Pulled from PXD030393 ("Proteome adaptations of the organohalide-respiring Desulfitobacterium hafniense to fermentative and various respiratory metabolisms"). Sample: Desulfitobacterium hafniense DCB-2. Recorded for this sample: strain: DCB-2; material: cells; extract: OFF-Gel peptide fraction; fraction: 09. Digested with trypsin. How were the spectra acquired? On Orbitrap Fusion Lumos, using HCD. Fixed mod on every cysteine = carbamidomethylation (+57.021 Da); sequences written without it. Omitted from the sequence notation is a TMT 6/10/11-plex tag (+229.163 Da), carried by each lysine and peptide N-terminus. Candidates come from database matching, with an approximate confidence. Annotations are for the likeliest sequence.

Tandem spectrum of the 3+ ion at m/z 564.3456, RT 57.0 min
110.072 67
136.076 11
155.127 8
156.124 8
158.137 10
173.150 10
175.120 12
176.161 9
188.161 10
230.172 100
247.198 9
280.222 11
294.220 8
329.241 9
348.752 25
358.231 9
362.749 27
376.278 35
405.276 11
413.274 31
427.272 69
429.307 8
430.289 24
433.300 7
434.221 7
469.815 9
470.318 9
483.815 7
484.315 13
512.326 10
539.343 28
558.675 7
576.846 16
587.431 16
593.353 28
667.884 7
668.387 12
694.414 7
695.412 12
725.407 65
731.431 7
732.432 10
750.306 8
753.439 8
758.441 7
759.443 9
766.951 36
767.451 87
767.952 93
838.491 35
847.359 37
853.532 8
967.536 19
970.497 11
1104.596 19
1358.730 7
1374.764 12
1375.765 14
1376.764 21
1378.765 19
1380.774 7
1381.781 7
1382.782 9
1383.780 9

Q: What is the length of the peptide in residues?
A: It contains 8 residues.

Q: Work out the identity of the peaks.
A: 376.278 [y1 +K], 539.343 [y2 +Y], 668.387 [y3 +E], 725.407 [y4 +G], 838.491 [y5 +I], 967.536 [y6 +E], 1104.596 [y7 +H], 587.431 [b1 +K], 294.220 [b1++], 362.749 [b2++ +H], 853.532 [b3 +E], 427.272 [b3++], 483.815 [b4++ +I], 512.326 [b5++ +G], 576.846 [b6++ +E], 558.675 [precursor-NH3+++], 110.072 [imm. H], 136.076 [imm. Y], 230.172 [whole tag]

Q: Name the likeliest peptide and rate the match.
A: KHEIGEYK, firm

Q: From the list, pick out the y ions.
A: y1, y2, y3, y4, y5, y6 and y7.

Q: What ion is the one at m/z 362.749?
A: The ion at m/z 362.749 is b2++, corresponding to the first 2 residues (KH), charge 2+.

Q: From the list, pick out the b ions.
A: b1, b2, b3, b4, b5 and b6.